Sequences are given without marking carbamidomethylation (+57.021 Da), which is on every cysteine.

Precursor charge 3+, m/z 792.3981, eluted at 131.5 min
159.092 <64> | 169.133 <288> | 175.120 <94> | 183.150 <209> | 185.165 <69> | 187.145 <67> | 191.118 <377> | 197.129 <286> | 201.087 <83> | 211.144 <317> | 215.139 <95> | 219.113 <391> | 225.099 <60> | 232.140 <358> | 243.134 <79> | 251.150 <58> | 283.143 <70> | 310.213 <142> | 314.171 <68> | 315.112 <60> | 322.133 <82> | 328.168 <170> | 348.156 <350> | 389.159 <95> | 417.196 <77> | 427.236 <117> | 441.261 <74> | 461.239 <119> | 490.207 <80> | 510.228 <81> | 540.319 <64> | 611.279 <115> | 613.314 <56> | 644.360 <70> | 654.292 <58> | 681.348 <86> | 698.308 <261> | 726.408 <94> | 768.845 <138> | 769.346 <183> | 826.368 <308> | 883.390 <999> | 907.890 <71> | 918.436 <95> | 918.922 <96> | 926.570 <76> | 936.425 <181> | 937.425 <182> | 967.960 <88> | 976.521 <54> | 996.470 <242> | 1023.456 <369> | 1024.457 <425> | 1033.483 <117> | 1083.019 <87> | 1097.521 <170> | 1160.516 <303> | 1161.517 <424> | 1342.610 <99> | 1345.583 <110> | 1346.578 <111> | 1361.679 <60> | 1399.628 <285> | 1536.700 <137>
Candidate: LPVMVWIHGGGMTLGGASTYDGR
Conf.: 0.90
PTMs: none
Monoisotopic mass: 2374.1562 Da
Mass error: +6.8 ppm
Explained intensity: 58%
Bond coverage: 18 of 22
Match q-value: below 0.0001
Protein match: Liver carboxylesterase 1F (Ces1f, Q64573)
Location: 133-155
Measured neutral mass: 2374.172 Da
Order taken from the database: L1-P2, G10-M12, Y20-D21
Explained peaks: y_9 at 883.390; y_2 at 232.140; b_2 at 211.144; y_8 at 826.368; internal PV-CO at 169.133; internal PV at 197.129; y_15 at 1399.628; y_6 at 698.308; y_10 at 996.470; a_2 at 183.150; y_7 at 769.346; internal PVM at 328.168; y_11 at 1097.521; b_3 at 310.213; y_16++ at 768.845; y_16 at 1536.700; internal PVMV at 427.236; y_20++ at 1033.483; y_5 at 611.279; y_14 at 1342.610; internal TL at 215.139; y_18++ at 918.436; y_1 at 175.120; b_6 at 726.408; y_19++ at 967.960; y_21++ at 1083.019; b_13-H2O++ at 681.348; y_4 at 510.228; internal MVW at 417.196; b_4 at 441.261; internal TL-CO at 187.145; immonium W at 159.092; b_5 at 540.319; b_13-H2O at 1361.679; internal IH at 251.150; internal PVMVW at 613.314

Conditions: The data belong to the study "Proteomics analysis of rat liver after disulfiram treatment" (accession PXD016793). The sample derives from Rattus norvegicus. Recorded for this sample: strain: Sprague-Dawley; material: liver; treatment: disulfiram; dose: 100 mg/kg body weight; medium: standard diet; time: 12 weeks. Digest: trypsin. MS2 spectra: HCD, acquired on Q Exactive.